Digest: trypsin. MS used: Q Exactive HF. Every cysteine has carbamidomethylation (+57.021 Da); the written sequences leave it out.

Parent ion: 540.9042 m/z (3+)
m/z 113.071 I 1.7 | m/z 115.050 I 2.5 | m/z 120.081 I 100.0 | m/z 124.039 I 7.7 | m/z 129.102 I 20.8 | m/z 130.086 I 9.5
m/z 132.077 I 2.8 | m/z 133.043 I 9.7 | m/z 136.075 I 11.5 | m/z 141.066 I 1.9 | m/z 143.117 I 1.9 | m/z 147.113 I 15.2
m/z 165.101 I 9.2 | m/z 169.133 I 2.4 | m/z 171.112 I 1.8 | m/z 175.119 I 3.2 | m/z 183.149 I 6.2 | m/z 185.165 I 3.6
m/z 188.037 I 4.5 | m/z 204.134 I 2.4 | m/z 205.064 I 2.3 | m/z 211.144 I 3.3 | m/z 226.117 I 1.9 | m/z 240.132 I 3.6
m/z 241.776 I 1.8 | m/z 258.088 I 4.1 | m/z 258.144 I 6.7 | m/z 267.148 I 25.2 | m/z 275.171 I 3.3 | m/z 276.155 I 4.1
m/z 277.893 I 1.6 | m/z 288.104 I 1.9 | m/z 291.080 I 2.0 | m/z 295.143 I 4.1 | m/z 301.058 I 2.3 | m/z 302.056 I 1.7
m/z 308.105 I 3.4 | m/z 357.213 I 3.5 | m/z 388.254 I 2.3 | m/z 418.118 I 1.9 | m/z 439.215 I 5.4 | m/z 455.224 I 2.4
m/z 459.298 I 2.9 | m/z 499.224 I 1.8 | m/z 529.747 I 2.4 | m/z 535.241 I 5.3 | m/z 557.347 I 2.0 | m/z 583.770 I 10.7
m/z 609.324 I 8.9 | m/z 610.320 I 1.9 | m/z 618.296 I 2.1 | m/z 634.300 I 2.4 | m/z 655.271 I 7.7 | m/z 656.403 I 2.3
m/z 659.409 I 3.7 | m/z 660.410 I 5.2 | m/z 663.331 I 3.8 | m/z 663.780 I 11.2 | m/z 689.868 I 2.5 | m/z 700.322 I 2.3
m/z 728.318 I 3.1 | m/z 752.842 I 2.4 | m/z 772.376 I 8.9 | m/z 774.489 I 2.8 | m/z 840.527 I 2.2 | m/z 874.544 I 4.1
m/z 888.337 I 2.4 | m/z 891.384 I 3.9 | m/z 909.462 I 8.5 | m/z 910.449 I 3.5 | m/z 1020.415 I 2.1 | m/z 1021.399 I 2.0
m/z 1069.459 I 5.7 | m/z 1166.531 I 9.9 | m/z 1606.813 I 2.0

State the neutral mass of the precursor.
Neutral mass: 1619.691 Da; formula: (m/z − 1.00728) × 3.

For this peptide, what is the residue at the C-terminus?
Lysine [K].

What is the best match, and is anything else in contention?
FFCPCHYGLYEK
ID confidence: near certain, 99%

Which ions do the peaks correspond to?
{"imm. F": 120.081, "a(2)": 267.148, "y(1)-H2O": 129.102, "y(1)": 147.113, "imm. Y": 136.075, "y(10)^2+": 663.780, "y(9)^2+": 583.770, "y(9)": 1166.531, "imm. C(cam)": 133.043, "y(1)-NH3": 130.086, "y(5)": 609.324, "y(6)": 772.376, "y(7)": 909.462, "y(10)-NH3^2+": 655.271, "y(2)-H2O": 258.144, "y(8)": 1069.459, "y(3)": 439.215, "y(8)^2+": 535.241, "b(2)": 295.143, "int(CP)": 258.088, "y(2)": 276.155, "int(FC)": 308.105, "y(11)-H2O^2+": 728.318, "y(7)^2+": 455.224, "int(CPC)": 418.118, "int(GL-CO)": 143.117, "int(GL)": 171.112}

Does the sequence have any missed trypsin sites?
Missed cleavages: none.

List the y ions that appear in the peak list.
y1, y2, y3, y5, y6, y7, y8, y9 and y10.